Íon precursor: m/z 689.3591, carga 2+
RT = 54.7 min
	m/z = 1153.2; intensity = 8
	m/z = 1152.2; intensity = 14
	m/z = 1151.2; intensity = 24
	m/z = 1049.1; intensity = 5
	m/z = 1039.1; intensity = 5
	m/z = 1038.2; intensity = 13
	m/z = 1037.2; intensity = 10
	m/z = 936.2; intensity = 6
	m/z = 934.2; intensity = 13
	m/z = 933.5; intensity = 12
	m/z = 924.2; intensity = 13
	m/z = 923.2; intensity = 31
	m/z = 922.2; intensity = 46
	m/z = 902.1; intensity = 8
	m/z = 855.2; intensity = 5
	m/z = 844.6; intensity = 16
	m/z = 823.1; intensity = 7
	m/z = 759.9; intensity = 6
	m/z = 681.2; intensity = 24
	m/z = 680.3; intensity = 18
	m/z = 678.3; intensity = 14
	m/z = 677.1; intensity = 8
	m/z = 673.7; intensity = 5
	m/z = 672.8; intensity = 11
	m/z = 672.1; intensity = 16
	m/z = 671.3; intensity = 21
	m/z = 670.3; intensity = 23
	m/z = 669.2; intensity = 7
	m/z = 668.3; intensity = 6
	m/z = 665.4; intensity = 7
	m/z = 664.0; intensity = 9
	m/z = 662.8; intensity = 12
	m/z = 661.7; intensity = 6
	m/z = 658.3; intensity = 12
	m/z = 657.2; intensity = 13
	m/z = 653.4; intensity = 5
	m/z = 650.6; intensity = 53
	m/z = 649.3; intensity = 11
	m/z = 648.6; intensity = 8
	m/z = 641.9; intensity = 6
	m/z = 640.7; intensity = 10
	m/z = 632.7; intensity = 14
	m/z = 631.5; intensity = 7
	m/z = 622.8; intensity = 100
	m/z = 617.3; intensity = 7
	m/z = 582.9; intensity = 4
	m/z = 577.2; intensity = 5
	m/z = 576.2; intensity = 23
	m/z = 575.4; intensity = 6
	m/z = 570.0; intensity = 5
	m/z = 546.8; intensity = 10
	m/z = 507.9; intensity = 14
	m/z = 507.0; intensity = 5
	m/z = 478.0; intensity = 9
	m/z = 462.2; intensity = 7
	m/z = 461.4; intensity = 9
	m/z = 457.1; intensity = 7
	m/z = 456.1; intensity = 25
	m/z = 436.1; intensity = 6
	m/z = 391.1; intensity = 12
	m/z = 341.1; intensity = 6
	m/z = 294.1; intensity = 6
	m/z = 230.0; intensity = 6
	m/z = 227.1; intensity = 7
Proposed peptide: ILNDPELM[Oxidation]AAFK, probability 0.99
Modifications: oxidation on M8
Elemental formula: C62H100N14O19S
Calculated mass: 1376.7010 Da
Intensity explained: 30%
Cleavages seen: 7 of 11
Order not shown by the fragments: P5-L7, F11-K12
What each peak is:
227.1	b2
294.1	y2
341.1	b3
436.1	y4
456.1	b4
457.1	b4 iso1
576.2	y10²⁺
582.9	y5
632.7	y11²⁺
664.0	b6-H2O
680.3	precursor-H2O²⁺
922.2	y8
923.2	y8 iso1
1037.2	y9
1151.2	y10
1152.2	y10 iso1

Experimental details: The sample was digested using trypsin. The fragments were produced by CID. Fragment masses are of low resolution, good to about 0.5 m/z.